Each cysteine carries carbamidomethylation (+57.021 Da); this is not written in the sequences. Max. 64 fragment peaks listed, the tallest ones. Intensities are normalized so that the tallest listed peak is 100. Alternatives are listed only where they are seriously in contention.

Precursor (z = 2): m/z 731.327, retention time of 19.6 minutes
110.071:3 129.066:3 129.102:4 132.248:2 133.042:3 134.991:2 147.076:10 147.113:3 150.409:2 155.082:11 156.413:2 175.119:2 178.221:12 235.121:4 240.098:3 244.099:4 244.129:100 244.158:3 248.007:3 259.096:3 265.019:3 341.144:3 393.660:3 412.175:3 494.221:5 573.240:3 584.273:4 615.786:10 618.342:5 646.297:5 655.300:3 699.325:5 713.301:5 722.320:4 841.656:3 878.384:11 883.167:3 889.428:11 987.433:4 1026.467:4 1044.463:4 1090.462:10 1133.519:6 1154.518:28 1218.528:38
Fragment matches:
mz,ion
147.076,y2 +GA
244.129,y3 +P
584.273,y6 +PDQ
655.300,y7 +A
889.428,y9 +PH
1133.519,y11 +PM[Oxidation]
615.786,y12(2+) +P
573.240,b6
878.384,b9 +PHA
1090.462,b11 +PD
1218.528,b12 +Q
129.066,y2-18
1026.467,b11-64
1154.518,b12-64
699.325,prec-64(2+)
722.320,prec-18(2+)
155.082,internal GP
235.121,internal PH
341.144,internal PDQ
646.297,internal PHAPDQ
110.071,H immonium
Interpretation: SSGPPM[Oxidation]PHAPDQPGA (prob. 99%)
Modified residues: oxidation on M6 | Chemical formula: C61H92N18O22S | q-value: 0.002 | Measured neutral mass: 1460.639 Da | Cleavage: one end was not made by the enzyme | Order not fixed by the main ion series: S1-G3, P5-M6, P7-H8, P10-D11, G14-A15

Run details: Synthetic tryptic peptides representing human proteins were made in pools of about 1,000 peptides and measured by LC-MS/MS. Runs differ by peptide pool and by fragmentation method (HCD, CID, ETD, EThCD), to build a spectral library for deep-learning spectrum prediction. Recorded for this sample: run type: standard; material: synthetic tryptic peptide pool. Setup: Orbitrap Fusion ETD, HCD. No biological sample was used; the peptides were synthesised.